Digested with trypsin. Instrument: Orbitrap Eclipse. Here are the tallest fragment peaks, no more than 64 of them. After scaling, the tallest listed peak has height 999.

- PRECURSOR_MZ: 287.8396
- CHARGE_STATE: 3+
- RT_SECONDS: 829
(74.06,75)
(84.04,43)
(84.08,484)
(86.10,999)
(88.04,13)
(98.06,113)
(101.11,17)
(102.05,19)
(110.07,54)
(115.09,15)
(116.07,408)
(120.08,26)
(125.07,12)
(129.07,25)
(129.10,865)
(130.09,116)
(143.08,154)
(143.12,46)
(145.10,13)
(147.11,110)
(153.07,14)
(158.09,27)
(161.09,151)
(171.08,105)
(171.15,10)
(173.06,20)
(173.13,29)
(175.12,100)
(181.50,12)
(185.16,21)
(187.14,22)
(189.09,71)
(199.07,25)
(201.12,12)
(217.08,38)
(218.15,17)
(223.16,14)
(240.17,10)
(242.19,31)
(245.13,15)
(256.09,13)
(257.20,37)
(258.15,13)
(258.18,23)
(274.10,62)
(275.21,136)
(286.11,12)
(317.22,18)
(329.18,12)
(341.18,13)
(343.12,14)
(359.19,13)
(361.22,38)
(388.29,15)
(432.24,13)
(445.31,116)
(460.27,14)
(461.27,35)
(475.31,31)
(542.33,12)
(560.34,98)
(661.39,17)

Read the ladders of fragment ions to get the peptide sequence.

In neutral form, the 3+ precursor at m/z 287.8396 has a mass of 860.497 Da.

y ladder, read from the C-terminal end, beginning with water plus a proton (19.018):
y1 147.11: +128.09 = K
y2 275.21: +128.10 = K
y3 388.29: +113.08 = L/I
y4 445.31: +57.02 = G
y5 560.34: +115.03 = D
y6 661.39: +101.05 = T
From the last y ion to the intact peptide (MH+): 200.11 = possibly L/I + S, or T + V (order not shown)

Reading, N- to C-terminus: [200.11 Da]TDGLKK (unresolved stretches are given as masses). Read L as L or I.

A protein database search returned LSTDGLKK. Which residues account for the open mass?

The gap of 200.11 is LS, calculated 200.116.
Its calculated mass is 860.497 Da, and the precursor gives 860.497.

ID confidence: 99%
Assignments: y1+ (147.11), y1++ (74.06), y2+ (275.21), y3+ (388.29), y4+ (445.31), y4++ (223.16), y5+ (560.34), y6+ (661.39), b2+ (201.12), y1-H2O+ (129.10), y1-NH3+ (130.09), y2-H2O+ (257.20), y2-NH3+ (258.18), y5-H2O+ (542.33), a2+ (173.13), internal TDG-H2O (256.09), internal TDG (274.10), immonium K-NH3 (84.08), immonium L/I (86.10), immonium D (88.04), immonium K (101.11)